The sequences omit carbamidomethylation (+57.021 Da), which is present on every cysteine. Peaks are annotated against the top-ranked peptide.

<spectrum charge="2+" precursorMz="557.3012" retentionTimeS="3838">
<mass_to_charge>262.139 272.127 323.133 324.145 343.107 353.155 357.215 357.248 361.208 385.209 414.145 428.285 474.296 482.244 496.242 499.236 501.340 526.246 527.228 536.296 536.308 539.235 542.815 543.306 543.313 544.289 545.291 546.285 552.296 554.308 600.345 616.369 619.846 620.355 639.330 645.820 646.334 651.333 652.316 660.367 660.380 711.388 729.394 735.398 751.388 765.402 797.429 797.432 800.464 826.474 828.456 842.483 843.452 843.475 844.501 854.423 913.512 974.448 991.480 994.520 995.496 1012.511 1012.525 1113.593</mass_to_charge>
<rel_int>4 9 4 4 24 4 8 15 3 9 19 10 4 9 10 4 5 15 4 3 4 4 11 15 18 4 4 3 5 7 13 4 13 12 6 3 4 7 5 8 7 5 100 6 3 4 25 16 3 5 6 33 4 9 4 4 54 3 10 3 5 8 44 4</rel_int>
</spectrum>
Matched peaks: y3 +PLK at 357.248, y4 +A at 428.285, y5 +D at 543.313, y6 +W at 729.394, y7 +I at 842.483, y8 +A at 913.512, b3 +AEA at 272.127, b4 +I at 385.209, y6-H2O at 711.388, a4 at 357.215, parent at 1113.593
Call: AEAIWDAPLK (prob. 99%)
PTMs: none
Calculated mass: 1112.5866 Da
Precursor error: +1.1 ppm
Intensity explained: 39%
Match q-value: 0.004
Precursor neutral mass: 1112.588 Da
Stretches of unproven order: A1-E2, P8-K10

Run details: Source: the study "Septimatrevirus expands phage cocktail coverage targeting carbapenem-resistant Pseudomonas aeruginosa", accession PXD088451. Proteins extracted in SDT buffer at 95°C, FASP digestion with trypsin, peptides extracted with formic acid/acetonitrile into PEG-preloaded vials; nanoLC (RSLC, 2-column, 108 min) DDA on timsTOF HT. The sample was digested using trypsin. Run on timsTOF HT.